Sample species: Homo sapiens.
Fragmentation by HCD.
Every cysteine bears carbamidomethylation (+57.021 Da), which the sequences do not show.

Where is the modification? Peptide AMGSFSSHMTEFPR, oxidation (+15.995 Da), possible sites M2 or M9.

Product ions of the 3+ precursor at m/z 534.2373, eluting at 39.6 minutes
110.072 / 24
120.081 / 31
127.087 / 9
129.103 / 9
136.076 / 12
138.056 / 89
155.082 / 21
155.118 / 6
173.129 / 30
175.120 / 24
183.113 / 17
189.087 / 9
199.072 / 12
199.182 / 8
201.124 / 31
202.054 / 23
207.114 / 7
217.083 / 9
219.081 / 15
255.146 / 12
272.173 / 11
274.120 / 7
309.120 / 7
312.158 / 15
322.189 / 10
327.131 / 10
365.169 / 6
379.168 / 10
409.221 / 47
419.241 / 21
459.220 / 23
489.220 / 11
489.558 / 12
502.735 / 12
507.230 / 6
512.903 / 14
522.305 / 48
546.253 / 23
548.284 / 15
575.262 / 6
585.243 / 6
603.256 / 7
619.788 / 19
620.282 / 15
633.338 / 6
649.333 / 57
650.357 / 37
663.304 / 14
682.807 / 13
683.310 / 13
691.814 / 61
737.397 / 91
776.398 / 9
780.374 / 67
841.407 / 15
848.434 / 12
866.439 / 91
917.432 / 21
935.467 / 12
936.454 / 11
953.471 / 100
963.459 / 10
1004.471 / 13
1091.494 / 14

Fits M2, not M9: y7++ at 459.220, y12++ at 691.814 and y6 at 780.374. Result: site M2, AM[Oxidation]GSFSSHMTEFPR.

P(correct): 0.99
What each peak is: [(780.37, "y6"), (691.81, "y12++"), (649.33, "y5"), (120.08, "immonium F"), (175.12, "y1"), (110.07, "immonium H"), (459.22, "y7++"), (546.25, "y9++"), (155.08, "b2-CH4SO"), (419.24, "y3"), (917.43, "y7"), (619.79, "y10++"), (219.08, "b2"), (548.28, "y4"), (1091.49, "y9"), (663.30, "y11++"), (512.90, "precursor-CH4SO+++"), (1004.47, "y8"), (683.31, "y12-H2O++ 13C"), (682.81, "y12-H2O++"), (255.15, "y2-NH3"), (502.74, "y8++"), (272.17, "y2")]